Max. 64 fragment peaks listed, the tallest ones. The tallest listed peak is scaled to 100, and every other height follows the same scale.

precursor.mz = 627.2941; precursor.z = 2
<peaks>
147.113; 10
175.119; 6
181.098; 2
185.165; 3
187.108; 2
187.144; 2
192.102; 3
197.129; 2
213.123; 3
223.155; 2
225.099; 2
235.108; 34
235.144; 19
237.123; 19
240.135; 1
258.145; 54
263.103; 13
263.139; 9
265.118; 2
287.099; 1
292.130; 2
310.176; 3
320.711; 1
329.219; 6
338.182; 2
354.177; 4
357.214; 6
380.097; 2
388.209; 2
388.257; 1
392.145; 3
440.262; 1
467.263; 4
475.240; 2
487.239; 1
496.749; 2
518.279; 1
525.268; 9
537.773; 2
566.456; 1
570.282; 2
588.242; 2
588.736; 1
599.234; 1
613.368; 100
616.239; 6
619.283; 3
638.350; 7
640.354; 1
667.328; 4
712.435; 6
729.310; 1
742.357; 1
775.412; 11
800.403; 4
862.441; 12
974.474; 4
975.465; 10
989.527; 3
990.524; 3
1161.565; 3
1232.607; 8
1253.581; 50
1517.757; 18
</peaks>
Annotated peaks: y1 +K (147.113), y2 +Y (310.176), y4 +TN (525.268), y5 +I (638.350), y6 +H (775.412), y6++ (388.209), y7 +S (862.441), b2 +DF (263.103), b3 +E (392.145), b5 +SH (616.239), y8-H2O++ (487.239), a2 (235.108), a5 (588.242), p (1253.581), internal SHI (338.182)
Top hit: DFESHITNYK
Match confidence: 99%
Matched intensity: 32% | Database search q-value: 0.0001 | Protein's organism: Mus musculus | Measured neutral mass: 1252.574 Da

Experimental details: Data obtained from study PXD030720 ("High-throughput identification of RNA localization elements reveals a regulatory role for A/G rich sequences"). The analysed material came from Mus musculus. Desthiobiotinylated in vitro transcribed RNA probes on streptavidin beads incubated with differentiated CAD or N2a cell lysate; eluates TCA-precipitated, microwave-assisted trypsin digestion; nanoAcquity UPLC with Q Exactive, HCD; MaxQuant label-free. Experimental condition: material: RNA pull-down eluate from differentiated neuronal cell lysate; extract: desthiobiotinylated RNA affinity purification. Protease for the digest: trypsin. Spectra were acquired on Q Exactive HF. The peak lists were processed by MaxQuant, which moves fragments of known charge to their 1+ m/z.